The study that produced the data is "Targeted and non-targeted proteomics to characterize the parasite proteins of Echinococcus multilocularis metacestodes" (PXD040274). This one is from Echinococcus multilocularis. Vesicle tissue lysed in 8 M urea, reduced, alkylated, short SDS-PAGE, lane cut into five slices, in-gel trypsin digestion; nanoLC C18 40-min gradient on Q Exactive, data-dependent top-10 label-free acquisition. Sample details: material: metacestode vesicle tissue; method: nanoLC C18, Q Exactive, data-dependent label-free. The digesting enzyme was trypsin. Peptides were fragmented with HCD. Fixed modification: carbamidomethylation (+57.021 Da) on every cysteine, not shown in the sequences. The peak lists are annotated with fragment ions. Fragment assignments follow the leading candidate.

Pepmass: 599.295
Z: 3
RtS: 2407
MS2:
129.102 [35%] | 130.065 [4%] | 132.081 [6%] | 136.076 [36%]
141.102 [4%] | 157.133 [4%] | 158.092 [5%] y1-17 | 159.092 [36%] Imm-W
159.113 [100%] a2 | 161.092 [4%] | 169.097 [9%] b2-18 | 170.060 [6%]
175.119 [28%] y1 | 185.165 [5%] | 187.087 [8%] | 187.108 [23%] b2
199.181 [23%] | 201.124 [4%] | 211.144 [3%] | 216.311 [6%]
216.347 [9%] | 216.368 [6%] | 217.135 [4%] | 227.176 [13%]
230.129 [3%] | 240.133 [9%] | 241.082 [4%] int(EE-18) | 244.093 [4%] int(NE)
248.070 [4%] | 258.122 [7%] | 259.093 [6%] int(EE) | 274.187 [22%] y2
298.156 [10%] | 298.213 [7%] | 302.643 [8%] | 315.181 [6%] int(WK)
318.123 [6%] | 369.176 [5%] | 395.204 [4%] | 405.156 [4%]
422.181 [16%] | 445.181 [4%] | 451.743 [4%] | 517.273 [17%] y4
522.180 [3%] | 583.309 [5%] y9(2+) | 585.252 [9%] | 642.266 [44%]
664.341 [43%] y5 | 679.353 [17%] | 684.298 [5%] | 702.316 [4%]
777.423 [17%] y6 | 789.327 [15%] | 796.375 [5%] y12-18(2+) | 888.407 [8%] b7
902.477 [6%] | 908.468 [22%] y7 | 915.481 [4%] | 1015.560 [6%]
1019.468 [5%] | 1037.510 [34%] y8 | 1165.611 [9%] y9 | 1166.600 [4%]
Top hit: SVEEWKEMIFNEVR (firm, 99%)
Mods: none | Theoretical neutral mass: 1794.8611 Da | Matched intensity: 51% | Protein: Stress-activated protein kinase JNK (EmuJ_000174000, A0A087W0A7) | Protein positions: 411-424